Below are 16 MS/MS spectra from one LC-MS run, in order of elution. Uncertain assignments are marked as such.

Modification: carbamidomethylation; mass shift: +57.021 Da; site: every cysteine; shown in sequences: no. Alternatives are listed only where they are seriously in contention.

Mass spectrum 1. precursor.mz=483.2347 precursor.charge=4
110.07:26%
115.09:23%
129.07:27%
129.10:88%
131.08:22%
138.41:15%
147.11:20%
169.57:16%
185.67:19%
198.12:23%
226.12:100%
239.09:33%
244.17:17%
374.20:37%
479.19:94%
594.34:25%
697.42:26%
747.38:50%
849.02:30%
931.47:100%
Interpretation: QQSSSQQPQPSPTQHHK (60%); or none of these (40%)
Interpreted peaks:
ion	m/z
imm. H	110.07
y1-H2O	129.10
y1	147.11
y6++	374.20
y6	747.38
y8	931.47

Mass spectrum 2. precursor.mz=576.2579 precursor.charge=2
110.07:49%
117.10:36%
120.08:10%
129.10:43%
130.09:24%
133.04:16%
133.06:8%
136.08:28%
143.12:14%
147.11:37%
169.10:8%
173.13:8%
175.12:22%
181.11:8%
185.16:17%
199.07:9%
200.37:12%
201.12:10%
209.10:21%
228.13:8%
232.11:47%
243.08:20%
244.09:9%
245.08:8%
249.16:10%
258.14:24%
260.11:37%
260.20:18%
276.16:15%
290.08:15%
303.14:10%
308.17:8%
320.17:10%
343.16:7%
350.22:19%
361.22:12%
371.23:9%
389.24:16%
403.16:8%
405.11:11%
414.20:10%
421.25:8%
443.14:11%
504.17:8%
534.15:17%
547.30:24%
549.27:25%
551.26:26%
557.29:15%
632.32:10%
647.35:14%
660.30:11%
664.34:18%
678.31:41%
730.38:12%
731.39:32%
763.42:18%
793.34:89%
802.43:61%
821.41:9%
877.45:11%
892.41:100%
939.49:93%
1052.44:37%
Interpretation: VCVDECELK (99%)
Interpreted peaks:
ion	m/z
y1-H2O	129.10
y1-NH3	130.09
imm. C(cam)	133.04
y1	147.11
a2	232.11
b2	260.11
y2	260.20
y3-H2O	371.23
y3	389.24
internal-CEL	403.16
internal-DEC	405.11
internal-CVDE	504.17
internal-DECE	534.15
y4	549.27
y5-H2O	660.30
y5	678.31
y6	793.34
y7	892.41
y8	1052.44
Probable second peptide in the scan: LVHAVNEIEK, charge 2, m/z 576.33; its peaks: y2 276.16, b3 350.22, b4 421.25, y5 632.32, y6 731.39, y7 802.43, y8 939.49

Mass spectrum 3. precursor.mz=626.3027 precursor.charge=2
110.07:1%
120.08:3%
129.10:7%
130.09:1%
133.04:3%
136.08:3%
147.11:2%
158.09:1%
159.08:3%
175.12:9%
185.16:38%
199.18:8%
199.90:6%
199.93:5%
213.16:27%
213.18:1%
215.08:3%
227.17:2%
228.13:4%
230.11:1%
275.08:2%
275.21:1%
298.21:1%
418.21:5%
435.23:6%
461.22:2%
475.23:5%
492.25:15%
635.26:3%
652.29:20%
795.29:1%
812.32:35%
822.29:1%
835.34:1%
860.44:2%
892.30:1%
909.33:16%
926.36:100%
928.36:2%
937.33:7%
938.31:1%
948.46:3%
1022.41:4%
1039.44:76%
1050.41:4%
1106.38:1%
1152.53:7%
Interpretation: VLINCCGPYR (99%)
Interpreted peaks:
ion	m/z
imm. C(cam)	133.04
imm. Y	136.08
y1-NH3	158.09
y1	175.12
a2	185.16
internal-LI-CO	199.18
b2	213.16
internal-LI	227.17
internal-IN	228.13
internal-NC	275.08
y3-NH3	418.21
y3	435.23
y4-NH3	475.23
y4	492.25
y5-NH3	635.26
y5	652.29
y6-NH3	795.29
y6	812.32
y7-NH3	909.33
y7	926.36
y8-NH3	1022.41
y8	1039.44
y9	1152.53

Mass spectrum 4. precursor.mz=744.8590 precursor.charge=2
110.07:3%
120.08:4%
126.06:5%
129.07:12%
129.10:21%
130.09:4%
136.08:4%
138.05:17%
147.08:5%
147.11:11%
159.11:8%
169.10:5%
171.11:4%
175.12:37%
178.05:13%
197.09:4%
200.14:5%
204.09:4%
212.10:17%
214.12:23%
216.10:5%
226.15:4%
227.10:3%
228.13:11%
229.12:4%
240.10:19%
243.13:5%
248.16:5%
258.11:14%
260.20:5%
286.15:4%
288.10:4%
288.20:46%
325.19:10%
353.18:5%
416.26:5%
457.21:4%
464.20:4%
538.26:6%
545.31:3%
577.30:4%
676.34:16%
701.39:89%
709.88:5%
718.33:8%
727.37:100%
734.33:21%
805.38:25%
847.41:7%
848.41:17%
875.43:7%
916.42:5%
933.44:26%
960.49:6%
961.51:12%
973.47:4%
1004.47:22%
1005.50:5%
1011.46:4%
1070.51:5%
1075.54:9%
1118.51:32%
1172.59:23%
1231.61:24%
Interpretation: EQLNAQEMEIQR (99%)
Interpreted peaks:
ion	m/z
y1	175.12
b2-H2O	240.10
b2	258.11
y2-NH3	286.15
b3-H2O	353.18
y3	416.26
b5-H2O	538.26
y4	545.31
y5	676.34
y6	805.38
y7-NH3	916.42
y7	933.44
y8	1004.47
y9	1118.51
y10	1231.61

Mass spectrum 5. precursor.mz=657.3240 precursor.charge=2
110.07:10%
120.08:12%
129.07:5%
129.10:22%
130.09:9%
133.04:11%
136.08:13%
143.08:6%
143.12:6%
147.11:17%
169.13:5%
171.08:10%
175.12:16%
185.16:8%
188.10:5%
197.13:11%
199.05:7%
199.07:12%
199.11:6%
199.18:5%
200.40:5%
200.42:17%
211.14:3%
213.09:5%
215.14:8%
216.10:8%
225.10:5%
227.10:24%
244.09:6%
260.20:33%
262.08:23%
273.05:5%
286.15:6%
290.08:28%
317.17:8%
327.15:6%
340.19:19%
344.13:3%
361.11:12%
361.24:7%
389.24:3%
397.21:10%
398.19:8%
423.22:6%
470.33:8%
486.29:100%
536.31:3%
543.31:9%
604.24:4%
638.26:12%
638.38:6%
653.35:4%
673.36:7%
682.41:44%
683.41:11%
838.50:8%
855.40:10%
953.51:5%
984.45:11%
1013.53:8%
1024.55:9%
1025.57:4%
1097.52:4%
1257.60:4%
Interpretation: CEADGVPVPEIK (99%)
Interpreted peaks:
ion	m/z
y1-H2O	129.10
y1-NH3	130.09
a1	133.04
y1	147.11
internal-VP-CO	169.13
internal-VP	197.13
internal-PE-CO	199.11
internal-PE	227.10
internal-ADG	244.09
y2	260.20
a2	262.08
b2	290.08
internal-PEI	340.19
b3	361.11
y3	389.24
internal-PVPE	423.22
y4	486.29
internal-PVPEI	536.31
y6	682.41
y8	838.50

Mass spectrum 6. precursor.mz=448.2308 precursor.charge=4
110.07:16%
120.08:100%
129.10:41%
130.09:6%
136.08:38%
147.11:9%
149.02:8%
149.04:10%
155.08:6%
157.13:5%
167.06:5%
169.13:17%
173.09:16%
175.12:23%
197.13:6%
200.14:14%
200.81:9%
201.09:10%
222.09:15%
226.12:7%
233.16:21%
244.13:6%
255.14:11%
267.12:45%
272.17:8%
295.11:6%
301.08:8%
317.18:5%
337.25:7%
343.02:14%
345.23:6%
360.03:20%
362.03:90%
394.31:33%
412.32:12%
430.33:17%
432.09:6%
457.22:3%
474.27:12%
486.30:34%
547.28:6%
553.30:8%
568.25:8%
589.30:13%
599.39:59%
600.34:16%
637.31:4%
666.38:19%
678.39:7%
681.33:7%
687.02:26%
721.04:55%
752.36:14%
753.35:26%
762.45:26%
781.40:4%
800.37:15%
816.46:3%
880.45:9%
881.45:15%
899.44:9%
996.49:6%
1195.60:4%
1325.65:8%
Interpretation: HSQSQLLPVCDAGHIK (90%)
Interpreted peaks:
ion	m/z
imm. H	110.07
y1-H2O	129.10
y1-NH3	130.09
y1	147.11
b5	568.25
b6	681.33
y7	800.37
y8	899.44
y9	996.49
Probable second peptide in the scan: FLAEEADKKYDEVAR, charge 4, m/z 446.73; its peaks: y1 175.12, y3 345.23, y4 474.27, y5 589.30, y6 752.36, y7 880.45, b10 1195.60

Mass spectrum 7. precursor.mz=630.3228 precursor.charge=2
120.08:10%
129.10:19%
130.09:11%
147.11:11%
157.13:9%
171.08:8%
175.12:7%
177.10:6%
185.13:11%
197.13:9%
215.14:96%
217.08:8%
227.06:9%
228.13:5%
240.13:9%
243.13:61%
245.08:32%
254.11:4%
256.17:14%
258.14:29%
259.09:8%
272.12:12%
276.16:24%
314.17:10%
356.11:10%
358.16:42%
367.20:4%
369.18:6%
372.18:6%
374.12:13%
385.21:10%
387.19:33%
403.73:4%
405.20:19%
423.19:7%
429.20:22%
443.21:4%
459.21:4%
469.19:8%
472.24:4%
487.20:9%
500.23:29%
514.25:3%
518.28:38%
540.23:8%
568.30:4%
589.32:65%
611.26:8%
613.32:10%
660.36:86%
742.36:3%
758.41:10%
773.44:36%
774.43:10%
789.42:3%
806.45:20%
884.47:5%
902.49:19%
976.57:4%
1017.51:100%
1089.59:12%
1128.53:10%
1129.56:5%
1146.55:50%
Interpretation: IEDELAALEEK (99%)
Interpreted peaks:
ion	m/z
y1-H2O	129.10
y1-NH3	130.09
y1	147.11
internal-LA-CO	157.13
internal-LA	185.13
a2	215.14
internal-ED-CO	217.08
internal-ED-H2O	227.06
b2	243.13
internal-ED	245.08
internal-LAA	256.17
y2-H2O	258.14
internal-EE	259.09
y2	276.16
internal-ELA	314.17
internal-EDE-H2O	356.11
b3	358.16
internal-LEE	372.18
internal-EDE	374.12
internal-ELAA	385.21
y3-H2O	387.19
y3	405.20
internal-DELA	429.20
internal-ALEE	443.21
a4	459.21
b4-H2O	469.19
b4	487.20
y4	518.28
y5	589.32
y6	660.36
b7	742.36
y7	773.44
y8-H2O	884.47
y8	902.49
y9	1017.51
y10	1146.55

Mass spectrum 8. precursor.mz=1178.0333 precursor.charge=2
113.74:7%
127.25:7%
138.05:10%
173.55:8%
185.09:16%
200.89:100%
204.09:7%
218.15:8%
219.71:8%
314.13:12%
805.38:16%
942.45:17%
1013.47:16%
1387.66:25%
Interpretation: TTELDSGTYTCIAHTELDEAK (90%)
Interpreted peaks:
ion	m/z
b2-H2O	185.09
y2	218.15
b3-H2O	314.13
y7	805.38
y8	942.45
y9	1013.47
y12	1387.66

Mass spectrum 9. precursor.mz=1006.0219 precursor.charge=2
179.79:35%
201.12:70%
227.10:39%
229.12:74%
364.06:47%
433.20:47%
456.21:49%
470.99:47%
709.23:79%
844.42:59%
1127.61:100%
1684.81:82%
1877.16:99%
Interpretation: DIVPETQTGLIQDETPVR (60%); or none of these (40%)
Interpreted peaks:
ion	m/z
a2	201.12
b2	229.12
internal-PETQ	456.21
y7	844.42
y10	1127.61

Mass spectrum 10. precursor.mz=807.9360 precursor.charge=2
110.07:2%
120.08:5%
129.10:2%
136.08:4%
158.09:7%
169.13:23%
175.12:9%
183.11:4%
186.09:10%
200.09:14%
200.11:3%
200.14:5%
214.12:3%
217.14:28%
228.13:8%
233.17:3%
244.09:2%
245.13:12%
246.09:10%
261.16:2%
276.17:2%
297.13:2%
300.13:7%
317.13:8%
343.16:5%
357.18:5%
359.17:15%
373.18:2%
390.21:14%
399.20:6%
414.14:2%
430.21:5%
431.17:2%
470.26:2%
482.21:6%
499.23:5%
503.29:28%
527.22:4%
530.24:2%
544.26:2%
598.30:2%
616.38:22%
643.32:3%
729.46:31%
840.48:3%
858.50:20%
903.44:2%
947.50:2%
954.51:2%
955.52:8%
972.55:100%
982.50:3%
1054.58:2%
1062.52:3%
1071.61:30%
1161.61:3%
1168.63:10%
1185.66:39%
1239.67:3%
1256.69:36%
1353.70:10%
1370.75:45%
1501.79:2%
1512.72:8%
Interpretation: IMNANVNELILNTR (99%)
Interpreted peaks:
ion	m/z
y1-NH3	158.09
y1	175.12
internal-NA	186.09
internal-LN-CO	200.14
internal-NV	214.12
a2	217.14
internal-LN	228.13
internal-NE	244.09
b2	245.13
internal-MN	246.09
y2	276.17
internal-NAN	300.13
internal-MNA	317.13
internal-VNE	343.16
internal-NEL	357.18
b3	359.17
y3-NH3	373.18
y3	390.21
internal-NANV	399.20
b4	430.21
internal-MNAN	431.17
internal-NELI	470.26
y4	503.29
b5-NH3	527.22
b5	544.26
y5	616.38
b6	643.32
y6	729.46
y7-H2O	840.48
y7	858.50
y8-NH3	955.52
y8	972.55
y9-NH3	1054.58
y9	1071.61
y10-NH3	1168.63
y10	1185.66
y11-NH3	1239.67
y11	1256.69
y12-NH3	1353.70
y12	1370.75
y13	1501.79

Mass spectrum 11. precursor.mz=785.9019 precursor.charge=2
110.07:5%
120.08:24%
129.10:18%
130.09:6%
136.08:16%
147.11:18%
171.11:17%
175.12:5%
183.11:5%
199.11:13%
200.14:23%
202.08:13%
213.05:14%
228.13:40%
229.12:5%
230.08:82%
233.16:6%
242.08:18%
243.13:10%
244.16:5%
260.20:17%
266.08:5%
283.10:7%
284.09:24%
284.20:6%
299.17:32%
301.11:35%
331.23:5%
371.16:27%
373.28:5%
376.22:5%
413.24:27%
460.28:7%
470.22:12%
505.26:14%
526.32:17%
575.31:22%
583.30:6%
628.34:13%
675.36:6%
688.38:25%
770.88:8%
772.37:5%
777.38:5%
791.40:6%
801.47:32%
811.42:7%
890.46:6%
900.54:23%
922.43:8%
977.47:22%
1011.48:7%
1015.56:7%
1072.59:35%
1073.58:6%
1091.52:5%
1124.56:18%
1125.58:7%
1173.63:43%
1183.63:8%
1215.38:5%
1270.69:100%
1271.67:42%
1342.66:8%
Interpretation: NDAPTGDVLLDEALK (99%)
Interpreted peaks:
ion	m/z
y1-H2O	129.10
y1-NH3	130.09
y1	147.11
internal-PT-CO	171.11
internal-PT	199.11
a2	202.08
b2-NH3	213.05
internal-LD	229.12
b2	230.08
y2	260.20
b3-H2O	283.10
b3-NH3	284.09
b3	301.11
y3	331.23
internal-PTGD	371.16
y4	460.28
internal-PTGDV	470.22
y5	575.31
internal-PTGDVL	583.30
y6	688.38
prec-NH3++	777.38
y7	801.47
y8	900.54
y9	1015.56
y10	1072.59
y11	1173.63
y12	1270.69

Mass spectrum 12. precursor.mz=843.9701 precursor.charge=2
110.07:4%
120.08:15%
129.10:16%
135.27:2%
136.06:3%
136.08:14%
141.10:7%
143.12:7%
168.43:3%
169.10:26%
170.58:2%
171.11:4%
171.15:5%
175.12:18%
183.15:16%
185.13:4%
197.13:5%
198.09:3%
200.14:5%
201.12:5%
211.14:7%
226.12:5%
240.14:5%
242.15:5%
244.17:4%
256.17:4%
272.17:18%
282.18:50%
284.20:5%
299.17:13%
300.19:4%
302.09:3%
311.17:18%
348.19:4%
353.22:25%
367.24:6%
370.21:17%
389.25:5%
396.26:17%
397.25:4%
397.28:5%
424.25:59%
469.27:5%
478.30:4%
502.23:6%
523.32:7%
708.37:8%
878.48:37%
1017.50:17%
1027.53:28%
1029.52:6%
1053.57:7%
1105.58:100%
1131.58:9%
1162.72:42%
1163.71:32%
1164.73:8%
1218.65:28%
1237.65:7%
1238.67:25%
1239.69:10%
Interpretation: GLQAVIPQNYPFAIR (90%)
Interpreted peaks:
ion	m/z
imm. F	120.08
imm. Y	136.08
a2	143.12
b2	171.11
y1	175.12
internal-AVI	284.20
b3	299.17
b4	370.21
y9	1105.58
y10	1218.65

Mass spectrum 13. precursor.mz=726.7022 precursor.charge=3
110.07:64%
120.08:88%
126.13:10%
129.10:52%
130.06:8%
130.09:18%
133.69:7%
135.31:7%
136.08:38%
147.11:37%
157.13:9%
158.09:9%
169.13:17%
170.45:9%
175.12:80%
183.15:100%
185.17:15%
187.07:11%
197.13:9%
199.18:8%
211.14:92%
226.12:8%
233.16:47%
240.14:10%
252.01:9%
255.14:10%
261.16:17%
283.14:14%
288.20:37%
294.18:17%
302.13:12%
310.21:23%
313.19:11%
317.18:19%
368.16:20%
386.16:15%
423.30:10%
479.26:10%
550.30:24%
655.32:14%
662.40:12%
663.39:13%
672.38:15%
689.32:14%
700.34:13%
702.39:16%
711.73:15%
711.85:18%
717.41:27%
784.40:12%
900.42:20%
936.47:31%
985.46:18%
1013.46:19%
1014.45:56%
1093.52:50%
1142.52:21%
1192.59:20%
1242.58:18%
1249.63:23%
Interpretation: IDHLAIFGSPISTTNMGEFK (90%)
Interpreted peaks:
ion	m/z
imm. H	110.07
imm. F	120.08
y1-H2O	129.10
y1-NH3	130.09
y1	147.11
b4++	240.14
y2	294.18
b4	479.26
b5	550.30
b6	663.39
b15++	784.40
y9	1014.45

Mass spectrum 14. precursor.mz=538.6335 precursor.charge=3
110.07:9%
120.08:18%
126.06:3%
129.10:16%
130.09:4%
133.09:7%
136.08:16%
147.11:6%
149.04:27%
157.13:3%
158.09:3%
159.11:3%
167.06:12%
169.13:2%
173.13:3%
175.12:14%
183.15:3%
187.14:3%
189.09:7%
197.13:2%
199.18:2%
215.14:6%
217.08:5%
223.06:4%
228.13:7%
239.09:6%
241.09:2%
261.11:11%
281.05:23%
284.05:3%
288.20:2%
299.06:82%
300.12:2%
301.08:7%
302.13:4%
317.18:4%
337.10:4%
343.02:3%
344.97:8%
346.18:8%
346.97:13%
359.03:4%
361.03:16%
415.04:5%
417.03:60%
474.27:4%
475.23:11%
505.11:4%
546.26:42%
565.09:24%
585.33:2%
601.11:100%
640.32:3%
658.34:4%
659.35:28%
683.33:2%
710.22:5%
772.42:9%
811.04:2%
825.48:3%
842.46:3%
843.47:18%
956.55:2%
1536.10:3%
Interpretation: SETINLLALLAENGR (99%)
Interpreted peaks:
ion	m/z
y1-NH3	158.09
y1	175.12
a2	189.09
b2	217.08
b3-H2O	300.12
y3	346.18
y4	475.23
y5	546.26
b6-H2O	640.32
b6	658.34
y6	659.35
y7	772.42
b8	842.46
y8	843.47
y9	956.55

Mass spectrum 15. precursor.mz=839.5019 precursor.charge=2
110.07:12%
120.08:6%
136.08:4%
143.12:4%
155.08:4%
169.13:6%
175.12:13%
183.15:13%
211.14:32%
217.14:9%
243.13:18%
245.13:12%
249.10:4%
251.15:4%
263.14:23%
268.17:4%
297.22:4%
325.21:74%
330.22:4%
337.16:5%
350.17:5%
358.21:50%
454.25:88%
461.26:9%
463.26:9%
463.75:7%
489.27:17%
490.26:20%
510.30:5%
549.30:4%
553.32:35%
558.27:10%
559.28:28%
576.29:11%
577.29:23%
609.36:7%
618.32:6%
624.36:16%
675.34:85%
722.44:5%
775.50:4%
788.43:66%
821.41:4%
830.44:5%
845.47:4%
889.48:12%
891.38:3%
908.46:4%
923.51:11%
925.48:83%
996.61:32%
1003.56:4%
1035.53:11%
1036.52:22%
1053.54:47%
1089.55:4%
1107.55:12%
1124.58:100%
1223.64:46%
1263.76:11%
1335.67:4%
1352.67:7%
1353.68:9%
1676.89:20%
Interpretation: IMGIGPIPAVELVLQK (60%); or none of these (40%)
Interpreted peaks:
ion	m/z
a2	217.14
b2	245.13
b5-H2O	454.25
y9	996.61
y12	1263.76

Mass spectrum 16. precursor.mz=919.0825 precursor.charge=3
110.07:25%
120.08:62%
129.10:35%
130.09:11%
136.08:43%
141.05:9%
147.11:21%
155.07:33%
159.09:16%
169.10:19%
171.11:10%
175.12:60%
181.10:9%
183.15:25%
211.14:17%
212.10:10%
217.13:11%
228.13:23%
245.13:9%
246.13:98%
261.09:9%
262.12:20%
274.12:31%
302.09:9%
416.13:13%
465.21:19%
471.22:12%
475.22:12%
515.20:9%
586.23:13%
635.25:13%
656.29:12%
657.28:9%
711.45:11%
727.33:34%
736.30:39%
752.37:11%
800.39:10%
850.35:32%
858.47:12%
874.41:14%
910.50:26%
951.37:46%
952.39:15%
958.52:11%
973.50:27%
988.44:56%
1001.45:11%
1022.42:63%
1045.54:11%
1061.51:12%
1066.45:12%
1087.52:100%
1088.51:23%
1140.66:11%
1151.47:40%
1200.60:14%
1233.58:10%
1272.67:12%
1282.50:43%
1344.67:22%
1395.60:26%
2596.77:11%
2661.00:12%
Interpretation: CIPPFENAAFNVLMEATNTCGQDR (90%)
Interpreted peaks:
ion	m/z
imm. F	120.08
y1	175.12
a2	246.13
b2	274.12
internal-PPFE	471.22
y4	475.22
y5	635.25
y6	736.30
y7	850.35
y9	1022.42
y10	1151.47
y11	1282.50
y12	1395.60

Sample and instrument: Material from Apis mellifera was analysed. Digest: trypsin. For these measurements the instrument was Q Exactive.